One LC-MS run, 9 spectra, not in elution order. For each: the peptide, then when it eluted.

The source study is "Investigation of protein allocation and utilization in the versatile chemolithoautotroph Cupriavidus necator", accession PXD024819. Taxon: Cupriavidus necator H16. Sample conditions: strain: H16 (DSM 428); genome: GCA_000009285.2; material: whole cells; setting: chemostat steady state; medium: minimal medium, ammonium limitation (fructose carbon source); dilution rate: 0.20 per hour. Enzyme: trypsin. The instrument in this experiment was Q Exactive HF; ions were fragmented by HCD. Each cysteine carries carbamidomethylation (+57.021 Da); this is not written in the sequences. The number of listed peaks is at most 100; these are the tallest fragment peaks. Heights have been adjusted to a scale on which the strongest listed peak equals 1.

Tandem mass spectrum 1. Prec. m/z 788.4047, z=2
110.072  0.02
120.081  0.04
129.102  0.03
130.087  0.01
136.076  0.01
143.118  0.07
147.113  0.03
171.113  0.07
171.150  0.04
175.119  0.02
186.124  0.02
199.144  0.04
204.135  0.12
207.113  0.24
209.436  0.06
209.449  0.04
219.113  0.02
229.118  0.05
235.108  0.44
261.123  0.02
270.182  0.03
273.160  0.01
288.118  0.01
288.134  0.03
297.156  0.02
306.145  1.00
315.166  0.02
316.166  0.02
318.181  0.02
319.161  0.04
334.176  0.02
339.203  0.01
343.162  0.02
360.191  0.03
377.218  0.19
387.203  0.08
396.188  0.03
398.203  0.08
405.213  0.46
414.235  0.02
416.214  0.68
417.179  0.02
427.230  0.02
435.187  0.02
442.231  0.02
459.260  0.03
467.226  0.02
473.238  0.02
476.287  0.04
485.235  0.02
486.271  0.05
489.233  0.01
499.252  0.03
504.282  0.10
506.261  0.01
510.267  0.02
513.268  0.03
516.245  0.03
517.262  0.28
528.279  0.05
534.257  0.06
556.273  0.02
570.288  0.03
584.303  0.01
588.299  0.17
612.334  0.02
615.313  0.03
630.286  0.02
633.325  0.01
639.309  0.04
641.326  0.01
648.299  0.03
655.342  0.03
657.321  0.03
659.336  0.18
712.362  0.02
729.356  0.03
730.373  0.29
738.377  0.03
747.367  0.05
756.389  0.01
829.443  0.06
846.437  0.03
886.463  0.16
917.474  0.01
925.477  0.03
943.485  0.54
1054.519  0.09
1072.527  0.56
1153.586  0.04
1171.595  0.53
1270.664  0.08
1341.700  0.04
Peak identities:
imm F 120.08
y(1)-H2O 129.10
y(1)-NH3 130.09
internal AV-CO 143.12
y(1) 147.11
internal AV 171.11
internal VV-CO 171.15
y(2)-H2O 186.12
internal VV 199.14
y(2) 204.14
a(2) 207.11
internal FA 219.11
internal VE 229.12
b(2) 235.11
internal AVV 270.18
b(3)-H2O 288.13
b(3) 306.15
internal AAAT 315.17
internal FAV 318.18
y(3) 319.16
internal VEGG 343.16
a(4) 377.22
b(4)-H2O 387.20
y(4)-H2O 398.20
b(4) 405.21
y(4) 416.21
a(5) 476.29
b(5)-H2O 486.27
y(5)-H2O 499.25
b(5) 504.28
y(5) 517.26
y(6)-H2O 570.29
y(6) 588.30
b(6)-H2O 615.31
b(6) 633.33
y(7)-H2O 641.33
y(7) 659.34
y(8)-H2O 712.36
b(8)-H2O 729.36
y(8) 730.37
b(8) 747.37
y(9) 829.44
b(9) 846.44
y(10) 886.46
b(10) 917.47
y(11)-H2O 925.48
y(11) 943.49
y(12)-H2O 1054.52
y(12) 1072.53
y(13)-H2O 1153.59
y(13) 1171.60
y(14) 1270.66
y(15) 1341.70
Proposed peptides: {"SFAVVEGGVAAATPDGK": "very strong"}
Elution time: 39.3 minutes

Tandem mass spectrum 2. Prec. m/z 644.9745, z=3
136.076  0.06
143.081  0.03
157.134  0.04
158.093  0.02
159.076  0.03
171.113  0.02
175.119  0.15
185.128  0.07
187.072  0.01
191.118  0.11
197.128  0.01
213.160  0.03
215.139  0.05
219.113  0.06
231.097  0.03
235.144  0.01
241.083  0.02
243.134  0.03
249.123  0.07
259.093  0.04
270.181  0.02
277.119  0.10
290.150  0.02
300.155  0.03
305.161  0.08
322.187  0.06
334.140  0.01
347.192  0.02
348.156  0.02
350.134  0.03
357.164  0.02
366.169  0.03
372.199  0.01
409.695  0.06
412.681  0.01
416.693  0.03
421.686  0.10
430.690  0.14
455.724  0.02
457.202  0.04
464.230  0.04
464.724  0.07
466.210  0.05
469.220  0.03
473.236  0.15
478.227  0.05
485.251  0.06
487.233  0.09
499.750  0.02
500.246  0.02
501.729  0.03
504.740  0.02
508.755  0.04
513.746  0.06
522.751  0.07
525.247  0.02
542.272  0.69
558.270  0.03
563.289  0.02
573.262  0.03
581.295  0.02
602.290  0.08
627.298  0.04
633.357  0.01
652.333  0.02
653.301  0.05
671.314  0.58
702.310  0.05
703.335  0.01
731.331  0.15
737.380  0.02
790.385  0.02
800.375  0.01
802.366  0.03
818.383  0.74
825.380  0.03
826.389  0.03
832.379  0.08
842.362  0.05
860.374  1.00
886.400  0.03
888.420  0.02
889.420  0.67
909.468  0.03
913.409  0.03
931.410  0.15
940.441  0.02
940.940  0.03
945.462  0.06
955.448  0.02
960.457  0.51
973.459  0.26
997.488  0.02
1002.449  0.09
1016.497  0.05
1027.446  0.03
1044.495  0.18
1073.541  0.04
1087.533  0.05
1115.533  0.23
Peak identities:
imm Y 136.08
internal AA 143.08
internal IA-CO 157.13
y(1)-NH3 158.09
b(2) 159.08
y(1) 175.12
internal IA 185.13
internal EG 187.07
internal AF-CO 191.12
internal EI-CO 215.14
internal AF 219.11
internal TE 231.10
internal EE-H2O 241.08
internal EI 243.13
internal FE-CO 249.12
internal EE 259.09
internal FE 277.12
internal AAF 290.15
y(2)-NH3 305.16
y(2) 322.19
internal FEG 334.14
internal AFE 348.16
internal EGY 350.13
b(7)-H2O 2+ 357.16
b(7) 2+ 366.17
b(4) 372.20
y(6) 2+ 409.70
b(8)-H2O 2+ 421.69
b(8) 2+ 430.69
b(9)-H2O 2+ 478.23
y(3) 485.25
b(9) 2+ 487.23
b(10)-H2O 2+ 513.75
b(10) 2+ 522.75
y(4)-NH3 525.25
y(4) 542.27
b(11) 2+ 558.27
b(6) 602.29
y(5)-H2O 653.30
y(5) 671.31
a(7) 703.34
b(7) 731.33
y(6)-H2O 800.38
y(6) 818.38
a(8) 832.38
b(8)-H2O 842.36
b(8) 860.37
y(7) 889.42
a(9) 945.46
b(9)-H2O 955.45
y(8) 960.46
b(9) 973.46
a(10) 1016.50
b(10) 1044.50
y(9) 1073.54
a(11) 1087.53
b(11) 1115.53
Proposed peptides: {"GTGRTEEEIAAFEGYFR": "very strong"}
Elution time: 48.9 minutes

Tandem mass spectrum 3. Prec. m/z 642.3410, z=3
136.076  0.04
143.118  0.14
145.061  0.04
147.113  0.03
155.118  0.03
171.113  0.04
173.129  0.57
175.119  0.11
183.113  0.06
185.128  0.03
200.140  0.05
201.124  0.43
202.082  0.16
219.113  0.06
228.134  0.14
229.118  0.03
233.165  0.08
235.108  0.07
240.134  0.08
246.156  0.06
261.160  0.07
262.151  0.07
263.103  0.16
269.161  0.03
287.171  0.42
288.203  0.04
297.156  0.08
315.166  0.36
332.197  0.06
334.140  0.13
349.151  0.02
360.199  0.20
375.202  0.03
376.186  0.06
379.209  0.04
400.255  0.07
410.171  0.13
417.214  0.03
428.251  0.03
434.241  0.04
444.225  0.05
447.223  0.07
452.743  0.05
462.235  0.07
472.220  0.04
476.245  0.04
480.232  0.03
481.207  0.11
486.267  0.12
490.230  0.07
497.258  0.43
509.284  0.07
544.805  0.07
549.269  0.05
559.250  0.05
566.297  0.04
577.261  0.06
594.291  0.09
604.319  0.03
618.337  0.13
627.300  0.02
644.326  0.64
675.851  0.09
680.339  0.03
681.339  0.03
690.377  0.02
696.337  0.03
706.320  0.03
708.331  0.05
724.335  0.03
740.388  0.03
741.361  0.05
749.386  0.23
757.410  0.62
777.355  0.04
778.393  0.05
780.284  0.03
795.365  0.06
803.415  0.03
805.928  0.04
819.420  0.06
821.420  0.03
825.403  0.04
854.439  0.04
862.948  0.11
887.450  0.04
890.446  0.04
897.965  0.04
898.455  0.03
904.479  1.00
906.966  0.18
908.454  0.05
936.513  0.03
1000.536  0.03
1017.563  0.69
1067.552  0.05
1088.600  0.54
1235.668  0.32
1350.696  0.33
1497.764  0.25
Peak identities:
internal GI-CO 143.12
internal SG 145.06
internal GI 171.11
a(2) 173.13
y(1) 175.12
b(2)-H2O 183.11
internal AL 185.13
b(2) 201.12
internal SGG 202.08
internal FA 219.11
internal GGI 228.13
internal IF-CO 233.17
internal FD-CO 235.11
b(3)-H2O 240.13
y(2) 246.16
internal IF 261.16
internal FD 263.10
a(4) 287.17
b(4)-H2O 297.16
b(4) 315.17
internal FAL 332.20
internal DFA 334.14
y(3) 360.20
internal GGIF 375.20
internal IFD 376.19
y(6) 2+ 379.21
a(5) 400.26
internal FDF 410.17
b(5) 428.25
y(7)-NH3 2+ 444.23
internal DFAL 447.22
y(7) 2+ 452.74
y(4)-NH3 480.23
internal FDFA 481.21
y(4) 497.26
y(8) 2+ 509.28
y(9) 2+ 544.81
y(10) 2+ 618.34
y(5)-NH3 627.30
y(5) 644.33
y(11) 2+ 675.85
y(6)-NH3 740.39
y(12) 2+ 749.39
y(6) 757.41
y(13) 2+ 805.93
y(15)-NH3 2+ 854.44
y(15) 2+ 862.95
y(7)-NH3 887.45
b(9)-H2O 890.45
y(7) 904.48
b(9) 908.45
y(8)-NH3 1000.54
y(8) 1017.56
y(9) 1088.60
y(10) 1235.67
y(11) 1350.70
y(12) 1497.76
Proposed peptides: {"ISGGIFDFALFLFHNAR": "very strong"}
Elution time: 74.2 minutes

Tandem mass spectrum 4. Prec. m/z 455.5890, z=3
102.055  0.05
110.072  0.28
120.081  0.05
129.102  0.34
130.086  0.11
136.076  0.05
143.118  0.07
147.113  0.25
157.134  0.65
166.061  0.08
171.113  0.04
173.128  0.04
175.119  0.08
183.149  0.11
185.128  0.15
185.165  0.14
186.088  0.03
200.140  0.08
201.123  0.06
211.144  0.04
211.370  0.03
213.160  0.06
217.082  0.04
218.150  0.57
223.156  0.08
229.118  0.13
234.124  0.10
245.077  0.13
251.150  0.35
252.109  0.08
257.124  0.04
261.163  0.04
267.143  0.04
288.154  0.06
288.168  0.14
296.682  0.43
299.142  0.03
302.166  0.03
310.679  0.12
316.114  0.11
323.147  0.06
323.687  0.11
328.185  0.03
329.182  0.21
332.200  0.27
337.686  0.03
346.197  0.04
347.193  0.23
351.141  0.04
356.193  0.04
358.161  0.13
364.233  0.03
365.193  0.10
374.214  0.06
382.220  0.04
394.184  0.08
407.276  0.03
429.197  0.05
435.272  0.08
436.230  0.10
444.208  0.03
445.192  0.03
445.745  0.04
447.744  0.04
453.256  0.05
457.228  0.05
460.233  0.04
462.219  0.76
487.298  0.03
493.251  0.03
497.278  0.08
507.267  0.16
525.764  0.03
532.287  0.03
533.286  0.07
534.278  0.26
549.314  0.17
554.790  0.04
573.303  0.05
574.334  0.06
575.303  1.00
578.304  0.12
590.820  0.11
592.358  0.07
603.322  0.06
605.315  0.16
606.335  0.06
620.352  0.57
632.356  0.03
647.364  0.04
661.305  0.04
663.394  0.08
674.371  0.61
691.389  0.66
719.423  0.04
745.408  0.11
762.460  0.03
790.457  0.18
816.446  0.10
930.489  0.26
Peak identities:
imm E 102.06
imm H 110.07
y(1)-H2O 129.10
y(1)-NH3 130.09
internal AV-CO 143.12
y(1) 147.11
a(2) 157.13
internal AV 171.11
b(2) 185.13
internal VI-CO 185.17
internal NA 186.09
y(2)-H2O 200.14
y(2)-NH3 201.12
internal VI 213.16
internal DE-CO 217.08
y(2) 218.15
internal LH-CO 223.16
internal ID 229.12
internal DE 245.08
internal LH 251.15
internal HN 252.11
internal NAA 257.12
y(5) 2+ 288.15
b(6)-NH3 2+ 302.17
b(6) 2+ 310.68
internal DEA 316.11
internal HNA 323.15
internal VID 328.19
y(3)-H2O 329.18
y(6) 2+ 337.69
b(7) 2+ 346.20
y(3) 347.19
internal NAAV 356.19
internal IDE 358.16
internal LLH 364.23
internal LHN 365.19
internal HNAA 394.18
a(4) 407.28
internal IDEA 429.20
b(4) 435.27
internal LHNA 436.23
y(4)-H2O 444.21
y(4)-NH3 445.19
internal VIDE 457.23
y(4) 462.22
y(10)-NH3 2+ 525.76
b(5)-NH3 532.29
y(10) 2+ 534.28
b(5) 549.31
y(5) 575.30
y(11) 2+ 590.82
a(6) 592.36
b(6)-NH3 603.32
b(6) 620.35
y(12) 2+ 647.36
a(7) 663.39
y(6) 674.37
b(7) 691.39
y(7) 745.41
a(8) 762.46
b(8) 790.46
y(8) 816.45
y(9) 930.49
Proposed peptides: {"ALLHNAAVIDEAK": "very strong"}
Elution time: 28.9 minutes

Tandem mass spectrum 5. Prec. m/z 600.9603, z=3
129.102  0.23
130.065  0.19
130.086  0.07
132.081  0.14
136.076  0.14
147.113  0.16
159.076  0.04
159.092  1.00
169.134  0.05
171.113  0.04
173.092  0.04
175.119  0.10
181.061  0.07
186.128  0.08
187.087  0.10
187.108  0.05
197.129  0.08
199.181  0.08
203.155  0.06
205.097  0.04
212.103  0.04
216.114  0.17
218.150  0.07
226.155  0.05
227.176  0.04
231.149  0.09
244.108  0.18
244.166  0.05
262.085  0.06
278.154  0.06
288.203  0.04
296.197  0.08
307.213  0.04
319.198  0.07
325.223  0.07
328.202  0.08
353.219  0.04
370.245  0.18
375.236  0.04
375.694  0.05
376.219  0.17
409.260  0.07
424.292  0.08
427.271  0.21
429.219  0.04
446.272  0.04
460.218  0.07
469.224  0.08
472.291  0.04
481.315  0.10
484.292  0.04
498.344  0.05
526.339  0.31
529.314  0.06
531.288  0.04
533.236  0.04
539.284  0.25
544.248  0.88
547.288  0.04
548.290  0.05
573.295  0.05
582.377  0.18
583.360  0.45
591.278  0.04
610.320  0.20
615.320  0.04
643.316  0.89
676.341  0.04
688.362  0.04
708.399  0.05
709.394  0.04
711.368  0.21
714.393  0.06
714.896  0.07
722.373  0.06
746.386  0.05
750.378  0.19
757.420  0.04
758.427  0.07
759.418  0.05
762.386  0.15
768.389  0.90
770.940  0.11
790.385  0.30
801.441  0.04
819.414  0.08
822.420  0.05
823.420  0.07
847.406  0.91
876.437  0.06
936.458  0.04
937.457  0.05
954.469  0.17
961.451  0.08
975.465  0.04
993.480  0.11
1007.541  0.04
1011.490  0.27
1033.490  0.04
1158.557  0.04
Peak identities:
y(1)-H2O 129.10
y(1)-NH3 130.09
imm Y 136.08
y(1) 147.11
internal GT 159.08
imm W 159.09
internal TA 173.09
internal FG 205.10
internal GW-CO 216.11
y(2) 218.15
internal GW 244.11
y(3) 319.20
y(8)-H2O 2+ 375.69
y(4) 376.22
b(5) 429.22
y(9)-NH3 2+ 469.22
y(5) 539.28
b(6) 544.25
y(6) 610.32
a(7) 615.32
b(7) 643.32
y(7) 711.37
y(8)-H2O 750.38
a(8) 762.39
y(8) 768.39
b(8) 790.39
a(9) 819.41
b(9) 847.41
y(9)-H2O 936.46
y(9)-H2O M+1 937.46
y(9) 954.47
y(10)-H2O 993.48
y(10) 1011.49
b(10) 1033.49
y(11) 1158.56
Proposed peptides: {"RGTGGDVFGWGTAYGTAK": "very strong"}
Elution time: 38.6 minutes

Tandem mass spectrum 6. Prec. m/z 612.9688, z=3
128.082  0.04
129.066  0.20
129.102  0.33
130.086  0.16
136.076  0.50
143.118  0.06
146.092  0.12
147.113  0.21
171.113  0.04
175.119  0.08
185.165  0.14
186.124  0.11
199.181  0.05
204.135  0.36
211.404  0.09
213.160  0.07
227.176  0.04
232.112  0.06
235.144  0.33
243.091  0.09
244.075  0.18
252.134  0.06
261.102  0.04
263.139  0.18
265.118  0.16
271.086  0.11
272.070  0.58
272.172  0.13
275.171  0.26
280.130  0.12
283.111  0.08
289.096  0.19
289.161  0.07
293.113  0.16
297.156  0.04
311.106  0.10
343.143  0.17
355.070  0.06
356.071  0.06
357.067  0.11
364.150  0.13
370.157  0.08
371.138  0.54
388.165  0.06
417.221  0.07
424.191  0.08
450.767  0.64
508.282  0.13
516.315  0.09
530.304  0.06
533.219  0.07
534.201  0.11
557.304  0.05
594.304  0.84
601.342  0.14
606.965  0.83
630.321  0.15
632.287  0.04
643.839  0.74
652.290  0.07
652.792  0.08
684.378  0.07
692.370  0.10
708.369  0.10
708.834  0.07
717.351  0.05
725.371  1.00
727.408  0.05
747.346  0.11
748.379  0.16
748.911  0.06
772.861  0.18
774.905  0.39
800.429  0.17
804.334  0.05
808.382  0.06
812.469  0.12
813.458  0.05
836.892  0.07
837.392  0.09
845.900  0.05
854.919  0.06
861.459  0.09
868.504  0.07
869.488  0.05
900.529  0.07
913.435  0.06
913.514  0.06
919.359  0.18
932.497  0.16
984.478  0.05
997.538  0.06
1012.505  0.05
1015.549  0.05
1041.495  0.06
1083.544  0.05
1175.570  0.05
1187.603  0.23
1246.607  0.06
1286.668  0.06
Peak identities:
internal AG 129.07
y(1)-H2O 129.10
y(1)-NH3 130.09
imm Y 136.08
y(1) 147.11
y(2)-H2O 186.12
y(2) 204.14
internal VY-CO 235.14
a(2) 261.10
internal VY 263.14
b(2)-H2O 271.09
b(2)-NH3 272.07
y(3) 275.17
b(2) 289.10
b(3)-H2O 370.16
b(3)-NH3 371.14
b(3) 388.17
y(8) 2+ 450.77
y(9) 2+ 508.28
y(5) 516.32
b(4)-H2O 533.22
b(4)-NH3 534.20
y(11) 2+ 594.30
p-H2O 3+ 606.97
b(5)-H2O 632.29
y(12) 2+ 643.84
b(11)-H2O 2+ 652.29
b(11)-H2O 2+ M+1 652.79
b(12)-H2O 2+ 708.83
y(13) 2+ 725.37
b(13)-H2O 2+ 772.86
y(14) 2+ 774.91
b(7)-H2O 804.33
b(14)-H2O 2+ 808.38
b(15)-H2O 2+ 836.89
b(15)-H2O 2+ M+1 837.39
b(15) 2+ 845.90
y(15) 2+ 854.92
y(8) 900.53
b(8)-H2O 919.36
y(9)-H2O 997.54
y(9) 1015.55
y(11) 1187.60
y(12) 1286.67
Proposed peptides: {"QCVYVGDDLRDIQAGK": "very strong"}
Elution time: 35.3 minutes

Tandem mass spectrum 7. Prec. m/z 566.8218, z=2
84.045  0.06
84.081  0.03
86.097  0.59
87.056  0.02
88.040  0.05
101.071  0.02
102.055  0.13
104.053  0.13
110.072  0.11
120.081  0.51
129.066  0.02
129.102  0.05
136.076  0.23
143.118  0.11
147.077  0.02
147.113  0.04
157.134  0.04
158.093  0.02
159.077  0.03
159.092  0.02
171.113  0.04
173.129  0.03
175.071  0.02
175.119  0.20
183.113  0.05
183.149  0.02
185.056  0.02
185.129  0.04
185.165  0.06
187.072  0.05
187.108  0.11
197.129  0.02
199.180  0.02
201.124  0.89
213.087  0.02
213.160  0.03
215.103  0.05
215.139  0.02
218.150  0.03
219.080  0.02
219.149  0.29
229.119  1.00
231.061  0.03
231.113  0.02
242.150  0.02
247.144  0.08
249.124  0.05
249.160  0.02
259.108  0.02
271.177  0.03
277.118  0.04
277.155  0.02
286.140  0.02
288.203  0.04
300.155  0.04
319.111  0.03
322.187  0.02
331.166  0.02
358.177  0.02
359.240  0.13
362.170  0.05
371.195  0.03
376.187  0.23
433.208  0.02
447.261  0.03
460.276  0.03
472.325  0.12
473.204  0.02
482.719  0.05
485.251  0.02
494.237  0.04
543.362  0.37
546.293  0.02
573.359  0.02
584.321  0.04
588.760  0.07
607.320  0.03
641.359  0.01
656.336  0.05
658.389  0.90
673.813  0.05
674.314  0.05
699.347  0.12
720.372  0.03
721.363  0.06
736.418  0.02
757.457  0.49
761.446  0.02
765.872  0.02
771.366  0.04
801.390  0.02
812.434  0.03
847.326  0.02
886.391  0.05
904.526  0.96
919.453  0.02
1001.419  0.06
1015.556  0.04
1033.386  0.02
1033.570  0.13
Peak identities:
imm E-H2O 84.05
imm L/I 86.10
imm D 88.04
imm E 102.06
imm F 120.08
internal AL-CO 157.13
y(1)-NH3 158.09
internal DA-CO 159.08
y(1) 175.12
internal AL 185.13
internal DA 187.07
internal VD-CO 187.11
a(2) 201.12
internal VD 215.10
internal FV-CO 219.15
b(2) 229.12
internal FV 247.14
internal EF-CO 249.12
internal EF-H2O 259.11
y(2)-NH3 271.18
internal EF 277.12
internal VDA 286.14
y(2) 288.20
internal DAL 300.16
b(3)-H2O 358.18
y(3) 359.24
internal FVD 362.17
internal DALA 371.20
b(3) 376.19
internal FVDA 433.21
y(4) 472.33
y(5) 543.36
y(6)-NH3 641.36
y(6) 658.39
y(7) 757.46
y(8) 904.53
y(9)-H2O 1015.56
y(9) 1033.57
Proposed peptides: {"VEFVDALAIR": "very strong"}
Probable co-eluting peptide: HEAVGLNYIDVYFR [z=3] - y(2) 322.19, y(3) 485.25, b(5) 494.24, y(4) 584.32, b(6) 607.32, y(5) 699.35, b(7) 721.36, y(6) 812.43
Elution time: 51.2 minutes

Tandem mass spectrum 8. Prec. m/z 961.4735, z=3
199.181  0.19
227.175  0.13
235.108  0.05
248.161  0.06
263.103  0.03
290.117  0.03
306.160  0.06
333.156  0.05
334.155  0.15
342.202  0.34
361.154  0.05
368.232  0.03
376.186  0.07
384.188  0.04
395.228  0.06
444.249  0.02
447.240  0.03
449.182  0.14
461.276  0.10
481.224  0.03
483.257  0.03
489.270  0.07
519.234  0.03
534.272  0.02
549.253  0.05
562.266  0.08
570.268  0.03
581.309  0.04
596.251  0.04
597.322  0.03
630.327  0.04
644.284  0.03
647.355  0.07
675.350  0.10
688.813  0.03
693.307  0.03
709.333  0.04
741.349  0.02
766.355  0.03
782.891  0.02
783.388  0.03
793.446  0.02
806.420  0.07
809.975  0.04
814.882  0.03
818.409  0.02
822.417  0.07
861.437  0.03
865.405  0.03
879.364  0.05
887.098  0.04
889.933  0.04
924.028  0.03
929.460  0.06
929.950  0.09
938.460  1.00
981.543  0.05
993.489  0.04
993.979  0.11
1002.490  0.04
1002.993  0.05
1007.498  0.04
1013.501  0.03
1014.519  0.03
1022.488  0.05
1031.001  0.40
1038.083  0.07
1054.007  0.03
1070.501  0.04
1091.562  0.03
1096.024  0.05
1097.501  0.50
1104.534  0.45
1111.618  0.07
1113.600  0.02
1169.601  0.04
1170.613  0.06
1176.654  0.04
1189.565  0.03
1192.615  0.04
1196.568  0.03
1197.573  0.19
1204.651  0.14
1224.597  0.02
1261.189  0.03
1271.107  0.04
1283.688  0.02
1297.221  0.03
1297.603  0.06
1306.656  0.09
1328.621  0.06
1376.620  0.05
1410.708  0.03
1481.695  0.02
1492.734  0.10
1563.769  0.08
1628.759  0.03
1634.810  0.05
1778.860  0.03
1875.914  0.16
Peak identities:
a(2) 199.18
b(2) 227.18
internal DF-CO 235.11
y(2) 248.16
internal DF 263.10
internal FW-CO 306.16
internal FGQ 333.16
internal FW 334.16
b(3) 342.20
internal LDF 376.19
internal PGSAA 384.19
y(3) 395.23
internal DFW 449.18
a(4) 461.28
internal FWF 481.22
b(4) 489.27
internal WFGQ 519.23
internal LDFW 562.27
internal PGSAAW 570.27
y(4) 581.31
internal DFWF 596.25
a(5) 647.36
b(5) 675.35
y(6) 806.42
b(6) 822.42
y(15) 2+ 889.93
y(16)-H2O 2+ 929.46
y(16)-NH3 2+ 929.95
y(16) 2+ 938.46
y(17)-H2O 2+ 993.49
y(17)-NH3 2+ 993.98
y(17) 2+ 1002.49
y(17) 2+ M+1 1002.99
b(8) 1007.50
y(18)-NH3 2+ 1022.49
y(18) 2+ 1031.00
y(8) 1091.56
y(19)-NH3 2+ 1096.02
y(9) 1192.62
y(20) 2+ 1197.57
y(21) 2+ 1271.11
y(10) 1306.66
y(22) 2+ 1328.62
y(11) 1492.73
y(12) 1563.77
y(13) 1634.81
y(15) 1778.86
y(16) 1875.91
Proposed peptides: {"LLDFWFGQPGSAAWNTERPQWFTK": "very strong"}
Probable co-eluting peptide: TAEDYLGEPVTEAVITVPAYFNDSQR [z=3] - b(6) 693.31, y(9) 1097.50, y(10) 1196.57, b(13) 1376.62, y(12) 1410.71
Elution time: 63.5 minutes

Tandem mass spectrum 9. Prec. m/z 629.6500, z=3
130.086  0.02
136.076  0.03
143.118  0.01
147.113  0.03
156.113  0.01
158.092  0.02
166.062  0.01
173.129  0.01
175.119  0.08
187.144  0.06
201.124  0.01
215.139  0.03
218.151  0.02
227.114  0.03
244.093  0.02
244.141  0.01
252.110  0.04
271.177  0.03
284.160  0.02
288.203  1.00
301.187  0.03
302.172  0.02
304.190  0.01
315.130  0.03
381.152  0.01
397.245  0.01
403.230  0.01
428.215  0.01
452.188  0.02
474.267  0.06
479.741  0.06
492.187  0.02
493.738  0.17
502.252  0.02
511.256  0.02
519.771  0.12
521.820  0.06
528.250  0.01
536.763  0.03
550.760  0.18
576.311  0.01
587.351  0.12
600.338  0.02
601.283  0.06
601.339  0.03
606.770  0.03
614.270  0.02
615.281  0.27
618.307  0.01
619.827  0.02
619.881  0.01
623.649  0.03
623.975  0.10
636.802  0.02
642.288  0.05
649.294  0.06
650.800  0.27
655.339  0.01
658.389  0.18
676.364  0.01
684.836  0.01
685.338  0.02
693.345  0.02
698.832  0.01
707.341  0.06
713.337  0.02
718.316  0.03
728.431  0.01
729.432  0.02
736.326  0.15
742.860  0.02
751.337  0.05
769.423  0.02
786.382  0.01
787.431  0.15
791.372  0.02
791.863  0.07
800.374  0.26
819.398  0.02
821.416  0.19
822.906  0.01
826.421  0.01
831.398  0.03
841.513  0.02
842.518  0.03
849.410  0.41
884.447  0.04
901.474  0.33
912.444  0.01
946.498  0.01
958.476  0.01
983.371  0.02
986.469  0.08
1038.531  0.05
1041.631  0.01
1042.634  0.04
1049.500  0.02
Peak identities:
y(1)-NH3 158.09
internal SI-CO 173.13
y(1) 175.12
internal SI 201.12
b(2)-NH3 227.11
internal NE 244.09
b(2) 244.14
internal HN 252.11
y(2)-NH3 271.18
y(2) 288.20
internal NEA 315.13
internal HNE 381.15
y(3) 403.23
internal NEAI 428.22
internal HNEA 452.19
y(4) 474.27
b(8) 2+ 493.74
y(9)-NH3 2+ 511.26
y(9) 2+ 519.77
b(9) 2+ 550.76
y(10) 2+ 576.31
y(5) 587.35
b(10)-NH3 2+ 606.77
b(10) 2+ 615.28
y(11) 2+ 619.83
p-H2O 3+ 623.65
p-NH3 3+ 623.98
b(11)-NH3 2+ 642.29
b(5) 649.29
b(11) 2+ 650.80
y(6) 658.39
b(12)-NH3 2+ 698.83
b(12) 2+ 707.34
b(6)-H2O 718.32
b(6) 736.33
b(13) 2+ 742.86
y(7)-H2O 769.42
y(7) 787.43
b(14)-H2O 2+ 791.37
b(14)-NH3 2+ 791.86
b(14) 2+ 800.37
a(7) 821.42
b(7)-H2O 831.40
b(7) 849.41
y(8)-NH3 884.45
y(8) 901.47
a(8) 958.48
b(8) 986.47
y(9) 1038.53
Proposed peptides: {"SREFESIHNEAIADLR": "very strong"}
Probable co-eluting peptide: TLSIIKPDAVAK [z=2] - y(1) 147.11, b(2) 215.14, y(2) 218.15, b(3) 302.17, y(6) 600.34, y(7) 728.43, y(8) 841.51, y(10) 1041.63
Elution time: 32.7 minutes